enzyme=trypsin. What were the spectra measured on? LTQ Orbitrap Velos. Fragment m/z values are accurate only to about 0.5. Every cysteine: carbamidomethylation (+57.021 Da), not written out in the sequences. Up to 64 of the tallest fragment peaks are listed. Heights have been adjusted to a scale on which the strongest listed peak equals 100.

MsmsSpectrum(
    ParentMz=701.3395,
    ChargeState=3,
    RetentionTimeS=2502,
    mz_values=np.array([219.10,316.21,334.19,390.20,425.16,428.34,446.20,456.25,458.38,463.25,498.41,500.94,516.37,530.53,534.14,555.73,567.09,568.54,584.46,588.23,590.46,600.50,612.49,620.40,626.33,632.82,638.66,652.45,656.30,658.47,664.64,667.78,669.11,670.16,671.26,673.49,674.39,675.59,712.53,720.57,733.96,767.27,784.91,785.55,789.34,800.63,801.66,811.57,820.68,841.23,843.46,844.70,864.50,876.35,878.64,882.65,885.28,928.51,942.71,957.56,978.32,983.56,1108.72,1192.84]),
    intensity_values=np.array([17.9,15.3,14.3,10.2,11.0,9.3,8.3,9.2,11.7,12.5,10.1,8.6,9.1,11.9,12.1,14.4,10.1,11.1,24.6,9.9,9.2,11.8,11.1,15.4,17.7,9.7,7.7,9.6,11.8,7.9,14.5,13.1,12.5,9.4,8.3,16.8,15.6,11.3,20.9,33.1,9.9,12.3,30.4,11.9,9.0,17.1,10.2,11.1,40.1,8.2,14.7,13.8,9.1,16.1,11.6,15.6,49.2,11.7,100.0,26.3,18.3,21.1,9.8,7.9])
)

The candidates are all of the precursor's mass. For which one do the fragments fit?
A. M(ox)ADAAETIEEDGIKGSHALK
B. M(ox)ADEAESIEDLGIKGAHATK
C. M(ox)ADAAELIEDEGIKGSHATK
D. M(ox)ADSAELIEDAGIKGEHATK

Answer: B
Matched b and y ions: 9 for A, 17 for B, 8 for C and 8 for D.

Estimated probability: 99%
Fragment assignments: 942.71: y18^2+, 885.28: y17^2+, 820.68: y16^2+, 720.57: y14^2+, 784.91: y15^2+, 584.46: y6, 712.53: y7, 978.32: y19^2+, 219.10: b2, 882.65: y9, 620.40: y12^2+, 316.21: b3-H2O, 334.19: b3, 463.25: b4, 498.41: y10^2+, 456.25: y4